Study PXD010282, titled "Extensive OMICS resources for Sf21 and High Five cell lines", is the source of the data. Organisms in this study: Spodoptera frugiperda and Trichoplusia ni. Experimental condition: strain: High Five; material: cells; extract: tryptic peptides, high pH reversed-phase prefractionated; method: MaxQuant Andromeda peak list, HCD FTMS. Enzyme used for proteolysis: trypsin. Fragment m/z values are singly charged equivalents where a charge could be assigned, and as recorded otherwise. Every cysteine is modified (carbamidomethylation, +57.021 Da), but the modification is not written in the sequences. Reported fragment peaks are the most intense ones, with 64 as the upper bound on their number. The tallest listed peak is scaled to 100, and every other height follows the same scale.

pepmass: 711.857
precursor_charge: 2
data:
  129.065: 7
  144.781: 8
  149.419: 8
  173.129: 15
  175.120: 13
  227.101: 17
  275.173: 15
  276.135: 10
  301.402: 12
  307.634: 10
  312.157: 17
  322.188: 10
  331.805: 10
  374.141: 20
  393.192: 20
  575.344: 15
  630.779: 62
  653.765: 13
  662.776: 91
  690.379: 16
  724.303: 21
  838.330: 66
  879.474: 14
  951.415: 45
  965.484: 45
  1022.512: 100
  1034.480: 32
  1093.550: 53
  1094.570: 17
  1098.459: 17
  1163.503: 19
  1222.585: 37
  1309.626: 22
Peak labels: a2 (173.129), y1 (175.120), b3-H2O (312.157), y6 (690.379), y9 (965.484), y10 (1022.512), y11 (1093.550), y12 (1222.585), y13 (1309.626)
Suggested sequence: ISEAGSSTDLSSLR
Reliability: 0.99
Modifications: none | Chemical formula: C57H99N17O25 | Matched intensity: 36% | Bonds covered: 7 of 13 | Protein's organism: Trichoplusia ni